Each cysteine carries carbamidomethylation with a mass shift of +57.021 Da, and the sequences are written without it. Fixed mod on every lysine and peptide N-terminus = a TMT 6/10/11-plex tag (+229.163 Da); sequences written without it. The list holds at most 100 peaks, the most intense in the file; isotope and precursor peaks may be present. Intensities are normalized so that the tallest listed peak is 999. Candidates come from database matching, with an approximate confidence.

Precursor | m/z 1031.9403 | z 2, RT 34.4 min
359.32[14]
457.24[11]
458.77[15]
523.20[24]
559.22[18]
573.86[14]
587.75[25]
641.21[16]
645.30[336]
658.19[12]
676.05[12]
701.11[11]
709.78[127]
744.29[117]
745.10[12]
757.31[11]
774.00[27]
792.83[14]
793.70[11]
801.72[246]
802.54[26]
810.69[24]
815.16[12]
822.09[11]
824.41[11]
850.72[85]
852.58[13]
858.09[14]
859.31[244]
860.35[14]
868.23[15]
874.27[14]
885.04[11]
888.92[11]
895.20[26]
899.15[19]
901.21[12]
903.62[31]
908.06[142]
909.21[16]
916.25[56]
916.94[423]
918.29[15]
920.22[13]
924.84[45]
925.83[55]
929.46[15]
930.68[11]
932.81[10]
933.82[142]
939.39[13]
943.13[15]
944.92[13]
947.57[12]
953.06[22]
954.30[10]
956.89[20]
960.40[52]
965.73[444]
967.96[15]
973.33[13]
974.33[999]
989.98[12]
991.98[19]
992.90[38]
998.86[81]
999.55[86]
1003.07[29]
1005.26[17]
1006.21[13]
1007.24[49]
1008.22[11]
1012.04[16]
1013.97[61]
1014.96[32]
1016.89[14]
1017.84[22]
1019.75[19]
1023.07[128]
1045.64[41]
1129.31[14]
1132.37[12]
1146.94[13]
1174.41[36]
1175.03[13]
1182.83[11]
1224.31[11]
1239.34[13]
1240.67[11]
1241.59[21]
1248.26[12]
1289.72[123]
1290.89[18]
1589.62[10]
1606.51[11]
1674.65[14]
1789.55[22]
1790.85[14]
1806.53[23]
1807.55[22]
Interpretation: ESLKEEDES[+79.9663]DDDN
Certainty: secure
Runners-up: none
Modified residues: phosphorylation on S9 | Matched intensity: 42% | Bond coverage: 5 of 12 | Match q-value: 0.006 | Protein: Proteasome subunit alpha type-3 (PSMA3, P25788) | Taxon: Homo sapiens | Precursor neutral mass: 2061.866 Da | Termini: one end was not made by the enzyme | Stretches of unproven order: E1-E5, E6-D7, S9-D10
Annotated peaks:
645.30: y5+
709.78: b8++
774.00: y6+
801.72: b10-H3PO4++
850.72: b10++
859.31: b11-H3PO4++
916.94: b12-H3PO4++
965.73: b12++
1017.84: a5+
1023.07: prec-H2O++
1045.64: b5+
1289.72: b7+
1290.89: b7+ isotope

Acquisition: The analysed material came from Homo sapiens. Conditions of this sample: strain: HEK293T; material: cells; extract: phosphopeptide enrichment (Fe-NTA); fraction: 1. Peptides were generated by digestion with trypsin. Mass spectrometer Orbitrap Fusion Lumos, fragmentation CID. Fragments were measured at unit resolution, so match them within 0.5 m/z.